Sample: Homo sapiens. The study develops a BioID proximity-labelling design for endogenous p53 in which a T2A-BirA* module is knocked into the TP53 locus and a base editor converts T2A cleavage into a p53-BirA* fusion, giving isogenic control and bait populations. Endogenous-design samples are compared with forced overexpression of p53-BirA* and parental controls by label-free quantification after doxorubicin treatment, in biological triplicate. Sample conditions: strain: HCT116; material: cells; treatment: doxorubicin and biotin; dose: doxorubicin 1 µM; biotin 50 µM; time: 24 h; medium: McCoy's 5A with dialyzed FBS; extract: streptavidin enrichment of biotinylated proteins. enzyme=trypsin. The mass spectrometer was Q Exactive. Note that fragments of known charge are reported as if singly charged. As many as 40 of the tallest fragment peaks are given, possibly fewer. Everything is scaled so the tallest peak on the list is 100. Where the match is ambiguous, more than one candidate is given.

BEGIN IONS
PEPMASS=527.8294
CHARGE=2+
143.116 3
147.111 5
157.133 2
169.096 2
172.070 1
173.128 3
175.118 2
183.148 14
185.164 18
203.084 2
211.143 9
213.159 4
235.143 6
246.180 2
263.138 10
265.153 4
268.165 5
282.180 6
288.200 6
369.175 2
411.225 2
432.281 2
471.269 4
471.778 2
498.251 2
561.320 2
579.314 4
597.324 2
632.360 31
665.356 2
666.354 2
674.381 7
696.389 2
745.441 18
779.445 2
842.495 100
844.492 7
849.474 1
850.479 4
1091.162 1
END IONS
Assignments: y1+ +K 147.111; y2+ +V 246.180; y4+ +SV 432.281; y5+ +E 561.320; y6+ +A 632.360; y7+ +L 745.441; y8+ +P 842.495; b2+ +LV 213.159; a2+ 185.164; internal-PL-CO 183.148; internal-PL 211.143; internal-PLA 282.180; internal-PLAE 411.225; internal-PLAES 498.251; internal-PLAESV 597.324
Peptide matches:
  LVPLAESVVK | almost certain
Modified residues: none
Mass error: +0.8 ppm
Cleavages seen: 7 of 9
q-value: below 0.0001
Protein match: Thymidine kinase, cytosolic (TK1, P04183)
Position in protein: 139-148
Taxon: Homo sapiens
Measured neutral mass: 1053.644 Da
Cleavage: one end was not made by the enzyme
Order taken from the database: L1-V2, S7-V8